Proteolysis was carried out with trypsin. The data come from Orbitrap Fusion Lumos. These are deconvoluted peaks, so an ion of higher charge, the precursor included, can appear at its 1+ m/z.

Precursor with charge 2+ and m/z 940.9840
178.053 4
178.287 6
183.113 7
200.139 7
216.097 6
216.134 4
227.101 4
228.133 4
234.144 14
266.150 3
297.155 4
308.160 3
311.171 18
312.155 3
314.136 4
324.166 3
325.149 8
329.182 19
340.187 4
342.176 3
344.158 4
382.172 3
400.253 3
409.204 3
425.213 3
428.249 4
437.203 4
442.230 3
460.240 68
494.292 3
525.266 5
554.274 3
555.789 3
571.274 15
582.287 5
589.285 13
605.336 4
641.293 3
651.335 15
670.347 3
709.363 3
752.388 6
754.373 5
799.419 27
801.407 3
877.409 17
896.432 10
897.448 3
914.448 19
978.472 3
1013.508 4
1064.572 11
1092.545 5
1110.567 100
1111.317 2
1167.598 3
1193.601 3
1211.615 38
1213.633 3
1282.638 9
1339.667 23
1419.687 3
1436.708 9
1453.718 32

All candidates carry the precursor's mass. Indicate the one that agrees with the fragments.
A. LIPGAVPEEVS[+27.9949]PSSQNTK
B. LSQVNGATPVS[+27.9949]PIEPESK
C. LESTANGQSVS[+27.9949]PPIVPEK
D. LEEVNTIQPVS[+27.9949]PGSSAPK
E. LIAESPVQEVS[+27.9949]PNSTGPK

Best fit: B

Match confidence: 90%
Annotated peaks: y10 (1110.567), y4 (460.240), y11 (1211.615), y14 (1453.718), y7 (799.419), y13 (1339.667), b3 (329.182), y8 (914.448), b3-H2O (311.171), y5-H2O (571.274), internal-PVS[+27.9949]PIE (651.335), y2 (234.144), y5 (589.285), y8-H2O (896.432), y12 (1282.638), b2-H2O (183.113), internal-QV-CO (200.139), internal-SQ (216.097), y10-H2O (1092.545), b6-NH3 (582.287), b5-NH3 (525.266), b8-NH3 (754.373), b4 (428.249), internal-PIE (340.187), internal-EP (227.101), internal-PES (314.136), internal-QV (228.133), y9 (1013.508), y2-H2O (216.134), internal-NGAT (344.158), a4 (400.253), b3-NH3 (312.155), y11-H2O (1193.601), y4-H2O (442.230), internal-QVN (342.176), y10++ (555.789), b7 (670.347)